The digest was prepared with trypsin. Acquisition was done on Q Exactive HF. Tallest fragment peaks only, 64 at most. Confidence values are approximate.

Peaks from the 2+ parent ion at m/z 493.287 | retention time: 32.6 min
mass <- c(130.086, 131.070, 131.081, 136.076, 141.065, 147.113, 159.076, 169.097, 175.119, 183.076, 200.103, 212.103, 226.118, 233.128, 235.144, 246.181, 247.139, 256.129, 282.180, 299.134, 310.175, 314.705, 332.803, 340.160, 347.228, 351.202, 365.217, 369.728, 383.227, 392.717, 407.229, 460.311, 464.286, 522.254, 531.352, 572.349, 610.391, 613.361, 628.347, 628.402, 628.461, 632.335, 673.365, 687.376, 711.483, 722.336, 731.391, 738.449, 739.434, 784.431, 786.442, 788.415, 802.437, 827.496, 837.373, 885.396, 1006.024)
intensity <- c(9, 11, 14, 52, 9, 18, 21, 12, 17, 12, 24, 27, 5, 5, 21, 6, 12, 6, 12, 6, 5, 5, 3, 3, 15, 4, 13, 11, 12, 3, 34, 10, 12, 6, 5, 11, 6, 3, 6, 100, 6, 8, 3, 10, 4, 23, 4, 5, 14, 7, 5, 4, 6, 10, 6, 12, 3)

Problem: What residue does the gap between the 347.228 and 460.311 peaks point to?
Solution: Taking the difference yields 113.083, in agreement with leucine or isoleucine (L/I), residue mass 113.084.

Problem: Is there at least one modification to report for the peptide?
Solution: No, none.

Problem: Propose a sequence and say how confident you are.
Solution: ASAQPALTVK
Certainty: almost certain, 99%

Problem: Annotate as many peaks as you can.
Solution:
628.402	y6
212.103	b3-18
200.103	int AQ
159.076	b2
147.113	y1
347.228	y3
739.434	y7-17
131.081	a2
169.097	int PA
383.227	int PALT
282.180	int PAL
369.728	y7-18^2
827.496	y8
460.311	y4
141.065	b2-18
130.086	y1-17
246.181	y2
610.391	y6-18
314.705	y6^2
531.352	y5
226.118	int QP
738.449	y7-18
340.160	b4-18